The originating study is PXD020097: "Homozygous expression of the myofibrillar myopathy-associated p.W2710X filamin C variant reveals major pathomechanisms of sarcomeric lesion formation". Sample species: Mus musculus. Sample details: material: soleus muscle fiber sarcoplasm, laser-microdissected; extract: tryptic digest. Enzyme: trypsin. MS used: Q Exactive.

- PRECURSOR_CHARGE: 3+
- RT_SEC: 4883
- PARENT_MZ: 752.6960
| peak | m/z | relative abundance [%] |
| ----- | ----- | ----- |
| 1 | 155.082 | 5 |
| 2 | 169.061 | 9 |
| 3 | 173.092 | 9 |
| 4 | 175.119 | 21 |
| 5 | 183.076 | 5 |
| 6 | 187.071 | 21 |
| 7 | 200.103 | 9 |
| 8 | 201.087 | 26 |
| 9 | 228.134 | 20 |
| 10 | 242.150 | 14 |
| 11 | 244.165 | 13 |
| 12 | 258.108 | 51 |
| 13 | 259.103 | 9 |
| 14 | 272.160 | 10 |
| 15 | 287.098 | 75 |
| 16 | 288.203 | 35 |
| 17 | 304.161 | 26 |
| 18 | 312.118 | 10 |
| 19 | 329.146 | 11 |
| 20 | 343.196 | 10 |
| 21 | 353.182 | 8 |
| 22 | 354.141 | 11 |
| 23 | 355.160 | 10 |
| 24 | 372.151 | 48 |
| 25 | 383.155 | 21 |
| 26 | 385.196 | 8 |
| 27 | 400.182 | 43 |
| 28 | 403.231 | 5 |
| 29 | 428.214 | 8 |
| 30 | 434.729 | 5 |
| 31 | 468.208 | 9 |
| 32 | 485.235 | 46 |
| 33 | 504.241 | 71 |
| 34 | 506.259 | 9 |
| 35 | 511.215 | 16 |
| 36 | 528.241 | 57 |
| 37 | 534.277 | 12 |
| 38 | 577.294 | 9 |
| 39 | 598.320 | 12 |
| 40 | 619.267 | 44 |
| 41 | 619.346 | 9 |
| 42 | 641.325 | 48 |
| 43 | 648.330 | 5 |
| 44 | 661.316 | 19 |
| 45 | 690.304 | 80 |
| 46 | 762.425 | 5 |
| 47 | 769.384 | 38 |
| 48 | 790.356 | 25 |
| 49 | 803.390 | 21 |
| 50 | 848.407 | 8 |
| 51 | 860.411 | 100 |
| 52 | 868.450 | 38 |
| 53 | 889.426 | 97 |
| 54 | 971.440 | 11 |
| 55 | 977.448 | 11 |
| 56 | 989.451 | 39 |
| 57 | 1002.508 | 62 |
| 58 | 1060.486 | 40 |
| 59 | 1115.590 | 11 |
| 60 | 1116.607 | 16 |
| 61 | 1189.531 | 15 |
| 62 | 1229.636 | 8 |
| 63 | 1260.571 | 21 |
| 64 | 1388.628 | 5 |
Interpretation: [+57.0215]-NDLQLQVQAEAEGLADAEER, 50%; or ND[+57.0215]LQLQVQAEAEGLADAEER, 15%
Observed mass: 2255.066 Da
Matched peaks, assuming the first:
- int. EG-H2O, 169.061
- int. AE-CO, 173.092
- y1, 175.119
- int. AE-H2O, 183.076
- int. EG, 187.071
- int. QA, 200.103
- int. AE, 201.087
- int. QV, 228.134
- int. LQ, 242.150
- int. AEG, 258.108
- a2, 259.103
- b2, 287.098
- y2, 304.161
- int. QAE, 329.146
- b3-NH3, 383.155
- b3, 400.182
- int. VQAE, 428.214
- y4, 504.241
- b4-NH3, 511.215
- b4, 528.241
- y5, 619.267
- b5, 641.325
- y6, 690.304
- b6, 769.384
- y7, 803.390
- y8, 860.411
- b7, 868.450
- y9-H2O, 971.440
- y9, 989.451
- y10, 1060.486
- y11, 1189.531
- y12, 1260.571
- y13, 1388.628